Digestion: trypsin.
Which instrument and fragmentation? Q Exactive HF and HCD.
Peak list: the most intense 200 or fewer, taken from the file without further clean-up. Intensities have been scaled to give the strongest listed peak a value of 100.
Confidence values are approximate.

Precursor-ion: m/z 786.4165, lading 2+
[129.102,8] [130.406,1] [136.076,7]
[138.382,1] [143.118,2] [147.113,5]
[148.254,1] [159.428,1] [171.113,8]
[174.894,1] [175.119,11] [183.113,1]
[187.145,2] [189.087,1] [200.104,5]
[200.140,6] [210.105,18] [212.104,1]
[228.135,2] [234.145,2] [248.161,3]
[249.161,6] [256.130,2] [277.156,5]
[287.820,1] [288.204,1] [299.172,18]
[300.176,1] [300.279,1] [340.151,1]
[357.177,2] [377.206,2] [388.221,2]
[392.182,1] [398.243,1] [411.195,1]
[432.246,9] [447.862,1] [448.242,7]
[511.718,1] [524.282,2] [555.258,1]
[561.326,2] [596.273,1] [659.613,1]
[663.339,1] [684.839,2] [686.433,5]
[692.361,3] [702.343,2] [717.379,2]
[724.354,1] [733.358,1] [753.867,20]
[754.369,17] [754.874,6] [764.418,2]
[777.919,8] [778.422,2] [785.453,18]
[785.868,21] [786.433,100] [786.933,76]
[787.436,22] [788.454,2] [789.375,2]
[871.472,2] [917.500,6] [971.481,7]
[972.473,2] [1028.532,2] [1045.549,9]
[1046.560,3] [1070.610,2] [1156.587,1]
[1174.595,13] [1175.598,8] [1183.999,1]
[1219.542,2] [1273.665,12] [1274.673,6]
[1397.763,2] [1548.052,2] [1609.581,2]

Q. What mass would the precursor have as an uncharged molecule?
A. The m/z less the proton mass (1.00728), all multiplied by 2, is 1570.818 Da.

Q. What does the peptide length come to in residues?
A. The peptide is 14 residues long.

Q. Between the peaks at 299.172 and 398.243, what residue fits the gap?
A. The peaks are 99.071 apart, matching valine (V) with residue mass 99.068.

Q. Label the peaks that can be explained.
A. 147.113 [y1 +K], 248.161 [y2 +T], 377.206 [y3 +E], 448.242 [y4 +A], 561.326 [y5 +I], 788.454 [y7 +NL], 917.500 [y8 +E], 1045.549 [y9 +Q], 1174.595 [y10 +E], 1273.665 [y11 +V], 171.113 [b2 +VA], 299.172 [b3 +Q], 398.243 [b4 +V], 129.102 [y1-H2O], 1028.532 [y9-NH3], 1156.587 [y10-H2O], 692.361 [y12-H2O++], 143.118 [a2], 777.919 [prec-NH3++], 357.177 [internal QVE], 300.176 [b3 M+1], 778.422 [prec-NH3++ M+1], 1046.560 [y9 M+1], 1175.598 [y10 M+1], 1274.673 [y11 M+1]

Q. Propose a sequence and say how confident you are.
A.
1. VAQVEQENLIAETK	99%

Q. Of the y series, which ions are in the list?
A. y1, y2, y3, y4, y5, y7, y8, y9, y10 and y11.

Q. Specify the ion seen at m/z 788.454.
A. The ion observed at m/z 788.454 is y7. It represents the last 7 residues (NLIAETK), charge 1+.